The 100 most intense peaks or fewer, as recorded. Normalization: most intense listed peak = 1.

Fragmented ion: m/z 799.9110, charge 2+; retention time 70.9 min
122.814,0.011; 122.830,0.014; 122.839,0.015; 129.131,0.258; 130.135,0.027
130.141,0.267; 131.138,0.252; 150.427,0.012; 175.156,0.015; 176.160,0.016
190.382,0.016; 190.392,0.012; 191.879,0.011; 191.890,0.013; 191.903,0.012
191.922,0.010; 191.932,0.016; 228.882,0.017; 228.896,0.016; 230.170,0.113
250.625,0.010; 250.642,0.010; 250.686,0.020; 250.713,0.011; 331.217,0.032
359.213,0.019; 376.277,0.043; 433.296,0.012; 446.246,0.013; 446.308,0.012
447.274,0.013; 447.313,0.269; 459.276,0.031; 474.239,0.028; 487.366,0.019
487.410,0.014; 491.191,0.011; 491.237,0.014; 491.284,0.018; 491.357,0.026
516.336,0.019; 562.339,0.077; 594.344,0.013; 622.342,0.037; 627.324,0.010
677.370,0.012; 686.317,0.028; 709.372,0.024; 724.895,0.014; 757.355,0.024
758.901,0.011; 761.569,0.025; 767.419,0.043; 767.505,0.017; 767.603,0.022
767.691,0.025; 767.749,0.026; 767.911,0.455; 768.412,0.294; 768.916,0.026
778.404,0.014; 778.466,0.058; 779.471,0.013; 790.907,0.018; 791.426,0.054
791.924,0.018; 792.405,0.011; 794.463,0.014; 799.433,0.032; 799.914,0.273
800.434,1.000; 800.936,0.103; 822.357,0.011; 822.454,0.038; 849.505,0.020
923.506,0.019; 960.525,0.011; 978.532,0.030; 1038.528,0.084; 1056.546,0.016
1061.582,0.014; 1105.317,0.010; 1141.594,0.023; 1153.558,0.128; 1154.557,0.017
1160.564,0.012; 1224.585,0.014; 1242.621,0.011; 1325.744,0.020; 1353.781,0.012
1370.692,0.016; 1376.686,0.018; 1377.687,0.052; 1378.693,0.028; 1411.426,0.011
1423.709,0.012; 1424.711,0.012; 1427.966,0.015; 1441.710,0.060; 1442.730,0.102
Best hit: (+229.16)-EDM(+15.99)EAPFTGK(+229.16) (high, 90%)
Modified residues: a TMT 6/10/11-plex tag on the N-terminus, oxidation on M3 and a TMT 6/10/11-plex tag on K10; Formula: C64[13C]8H113N13[15N]2O23S; Monoisotopic mass: 1597.8064 Da; Error: +0.7 ppm; Intensity explained: 43%; Bonds covered: 6 of 9; Neutral mass: 1597.807 Da; Residues the ladder does not order: M3-E4, P6-T8
Fragment assignments: precursor-CH4SO(2+) at 767.911, precursor-CH4SO(2+) M+1 at 768.412, precursor(2+) at 799.914, reporter ion at 130.141, reporter ion at 129.131, reporter ion at 131.138, whole tag at 230.170, y(5) at 778.466, y(1) at 376.277, a(1) at 331.217, b(4)-CH4SO at 686.317, b(2) at 474.239, reporter ion at 130.135, precursor-CH4SO(2+) M+2 at 768.916, b(5)-CH4SO at 757.355, y(6) at 849.505, b(1) at 359.213, y(3)-H2O at 516.336, precursor-H2O(2+) at 790.907, y(8)-CH4SO at 1061.582, a(2) at 446.246, y(5) M+1 at 779.471, y(2) at 433.296

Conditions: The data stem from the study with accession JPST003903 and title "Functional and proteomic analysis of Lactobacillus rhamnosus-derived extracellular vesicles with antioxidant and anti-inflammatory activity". Taxonomy: Lacticaseibacillus rhamnosus. Sample conditions: strain: BS-Pro-8 (KCTC 15876BP); material: bacterial vesicles (extracellular vesicles and cell-derived vesicles, pooled); method: TMT 6-plex, nano-LC C18, Orbitrap Exploris 480; tmt channels: extracellular vesicles and cell-derived vesicles. The protease here was trypsin. The data were collected using HCD fragmentation.